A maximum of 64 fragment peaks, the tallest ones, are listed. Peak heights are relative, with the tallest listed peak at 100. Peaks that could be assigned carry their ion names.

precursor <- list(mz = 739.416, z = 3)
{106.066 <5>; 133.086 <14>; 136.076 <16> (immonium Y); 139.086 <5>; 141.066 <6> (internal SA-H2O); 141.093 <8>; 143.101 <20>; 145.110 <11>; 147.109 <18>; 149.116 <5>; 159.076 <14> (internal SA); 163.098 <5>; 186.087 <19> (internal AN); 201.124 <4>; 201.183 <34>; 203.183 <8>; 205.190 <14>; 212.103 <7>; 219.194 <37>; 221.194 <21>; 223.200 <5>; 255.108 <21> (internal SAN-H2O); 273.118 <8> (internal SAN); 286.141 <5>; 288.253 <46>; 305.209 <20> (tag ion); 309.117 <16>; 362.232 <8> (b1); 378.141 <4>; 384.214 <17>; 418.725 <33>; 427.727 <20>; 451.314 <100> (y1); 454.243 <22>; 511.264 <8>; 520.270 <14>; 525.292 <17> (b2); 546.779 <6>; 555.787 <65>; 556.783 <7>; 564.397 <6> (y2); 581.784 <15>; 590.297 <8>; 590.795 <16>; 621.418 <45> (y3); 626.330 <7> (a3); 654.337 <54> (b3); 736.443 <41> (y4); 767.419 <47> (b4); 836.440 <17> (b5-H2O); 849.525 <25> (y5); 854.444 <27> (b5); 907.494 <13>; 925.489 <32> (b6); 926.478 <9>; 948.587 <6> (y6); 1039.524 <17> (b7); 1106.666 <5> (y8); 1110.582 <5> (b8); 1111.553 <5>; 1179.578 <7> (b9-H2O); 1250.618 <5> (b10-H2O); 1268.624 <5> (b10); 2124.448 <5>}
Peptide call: (itraq8)-GYQ(deam)LSANASAVLDGIK(itraq8) [0.99]
Formula: C84[13C]14H162N24[15N]2O31 | Calculated monoisotopic mass: 2215.2310 Da | Cleavages seen: 14 of 15 | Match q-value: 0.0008 | Protein: Water-soluble carotenoid protein (MAE_18910, B0JWN3) | Residues: 128-143 | Taxon: Microcystis aeruginosa | Neutral mass: 2215.226 Da | Residues whose order the peaks leave open: S9-A10

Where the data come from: The material is from Microcystis aeruginosa. Recorded for this sample: strain: FACHB-905; material: cells; medium: BG-11 with varied phosphorus; time: 7 days; mixed conditions: phosphorus 5.4 mg/L (2 replicates), 0.054 mg/L (3 replicates), 0 mg/L (3 replicates); fraction: SCX fraction 5. Peptides were produced with trypsin as the protease. Fragment spectra were generated by HCD and measured on Q Exactive HF.